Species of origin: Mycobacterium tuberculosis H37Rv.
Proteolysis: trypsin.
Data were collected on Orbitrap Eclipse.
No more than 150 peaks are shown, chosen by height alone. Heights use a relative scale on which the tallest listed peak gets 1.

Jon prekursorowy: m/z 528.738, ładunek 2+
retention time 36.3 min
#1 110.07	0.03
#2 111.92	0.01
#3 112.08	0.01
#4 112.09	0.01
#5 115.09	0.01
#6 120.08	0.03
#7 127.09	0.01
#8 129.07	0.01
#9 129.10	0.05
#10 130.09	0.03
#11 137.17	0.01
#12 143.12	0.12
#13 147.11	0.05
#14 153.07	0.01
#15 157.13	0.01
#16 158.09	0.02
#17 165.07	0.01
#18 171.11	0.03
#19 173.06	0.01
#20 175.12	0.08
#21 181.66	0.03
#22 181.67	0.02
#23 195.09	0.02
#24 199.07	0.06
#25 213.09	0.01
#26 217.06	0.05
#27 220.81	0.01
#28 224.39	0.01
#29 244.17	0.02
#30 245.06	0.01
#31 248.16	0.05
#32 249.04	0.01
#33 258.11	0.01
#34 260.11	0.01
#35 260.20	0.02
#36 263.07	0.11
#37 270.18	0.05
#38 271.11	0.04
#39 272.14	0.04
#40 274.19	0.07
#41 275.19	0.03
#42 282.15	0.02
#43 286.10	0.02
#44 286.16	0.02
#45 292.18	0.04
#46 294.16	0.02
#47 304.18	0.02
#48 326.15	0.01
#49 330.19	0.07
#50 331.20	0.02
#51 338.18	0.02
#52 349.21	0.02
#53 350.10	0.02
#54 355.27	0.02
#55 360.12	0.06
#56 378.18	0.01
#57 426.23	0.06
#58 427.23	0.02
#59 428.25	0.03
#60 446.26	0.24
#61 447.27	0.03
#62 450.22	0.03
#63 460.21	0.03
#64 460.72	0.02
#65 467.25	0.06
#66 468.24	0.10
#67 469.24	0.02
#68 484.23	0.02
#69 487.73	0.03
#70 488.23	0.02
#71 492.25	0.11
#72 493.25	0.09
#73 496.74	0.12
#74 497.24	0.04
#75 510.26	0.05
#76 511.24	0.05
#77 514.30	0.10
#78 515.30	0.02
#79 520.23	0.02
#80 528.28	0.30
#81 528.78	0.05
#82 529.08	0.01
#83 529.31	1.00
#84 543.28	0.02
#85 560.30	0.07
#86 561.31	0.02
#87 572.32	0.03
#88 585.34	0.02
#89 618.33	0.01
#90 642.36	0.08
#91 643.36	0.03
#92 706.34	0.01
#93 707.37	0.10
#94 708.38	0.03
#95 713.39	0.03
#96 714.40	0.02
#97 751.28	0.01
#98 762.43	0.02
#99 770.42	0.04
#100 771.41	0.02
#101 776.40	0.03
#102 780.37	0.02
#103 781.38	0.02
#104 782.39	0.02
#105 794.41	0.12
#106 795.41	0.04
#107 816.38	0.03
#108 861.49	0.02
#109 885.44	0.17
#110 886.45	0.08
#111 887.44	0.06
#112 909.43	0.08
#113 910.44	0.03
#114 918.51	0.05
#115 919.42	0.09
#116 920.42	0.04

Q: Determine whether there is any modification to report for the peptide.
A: Yes, as follows: oxidation on M1.

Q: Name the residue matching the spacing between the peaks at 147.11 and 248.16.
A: The gap comes to 101.05. The residue that fits is threonine (T), residue mass 101.05.

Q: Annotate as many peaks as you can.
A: y1 (147.11) | y2 (248.16) | y3 (349.21) | y4 (446.26) | y5 (560.30) | y6 (707.37) | y7 (794.41) | y8 (909.43) | b2 (263.07) | b3 (350.10) | y1-H2O (129.10) | y1-NH3 (130.09) | y3-H2O (331.20) | y4-H2O (428.25) | y5-NH3 (543.28) | y7-H2O (776.40) | b2-CH4SO (199.07) | b2-H2O (245.06) | b3-CH4SO (286.10) | p-CH4SO 2+ (496.74) | p-NH3 2+ (520.23) | Imm-F (120.08) | y4 M+1 (447.27) | p-CH4SO 2+ M+1 (497.24) | y5 M+1 (561.31) | y6 M+1 (708.38) | y7 M+1 (795.41) | y8 M+1 (910.44)

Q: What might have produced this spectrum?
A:
1. M[+15.9949]DSFNPTTK, 99%
Likely interfering peptide: AVDGAGAPIER [z=2] - b2 (171.11) | y1 (175.12) | y4 (514.30) | y6 (642.36) | y8 (770.42) | y9 (885.44)